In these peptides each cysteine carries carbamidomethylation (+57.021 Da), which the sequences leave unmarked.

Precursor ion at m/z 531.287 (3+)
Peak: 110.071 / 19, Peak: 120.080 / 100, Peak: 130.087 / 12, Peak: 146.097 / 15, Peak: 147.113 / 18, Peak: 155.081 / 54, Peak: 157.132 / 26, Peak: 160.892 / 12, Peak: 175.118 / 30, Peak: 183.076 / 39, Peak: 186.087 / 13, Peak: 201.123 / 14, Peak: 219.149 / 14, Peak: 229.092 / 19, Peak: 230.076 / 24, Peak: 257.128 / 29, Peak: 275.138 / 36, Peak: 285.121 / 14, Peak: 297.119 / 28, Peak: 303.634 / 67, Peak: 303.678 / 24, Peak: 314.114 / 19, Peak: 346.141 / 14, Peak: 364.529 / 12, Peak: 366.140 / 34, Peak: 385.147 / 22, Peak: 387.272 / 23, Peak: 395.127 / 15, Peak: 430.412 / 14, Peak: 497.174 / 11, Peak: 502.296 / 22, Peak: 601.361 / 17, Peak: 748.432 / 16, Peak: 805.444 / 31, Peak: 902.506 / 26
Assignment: ALM[Oxidation]TGSLPGFVDVIR (99%)
Elemental formula: C71H118N18O21S
Explained intensity: 29%
Backbone bonds with an ion: 6 of 14
Source protein: GPI ethanolamine phosphate transferase 2, catalytic subunit (PIGG, Q5H8A4)
Residues: 121-135
Species: Homo sapiens
Measured neutral mass: 1590.839 Da
Ion assignments: {"120.080": "imm(F)", "175.118": "y1", "157.132": "a2", "902.506": "y8", "387.272": "y3", "502.296": "y4", "601.361": "y5", "748.432": "y6"}

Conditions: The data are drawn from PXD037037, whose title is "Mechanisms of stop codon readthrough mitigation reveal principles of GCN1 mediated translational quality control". Species listed for the study: Caenorhabditis elegans and Homo sapiens. Digested with trypsin. The mass spectrometer used was Q Exactive HF, with HCD as the fragmentation method.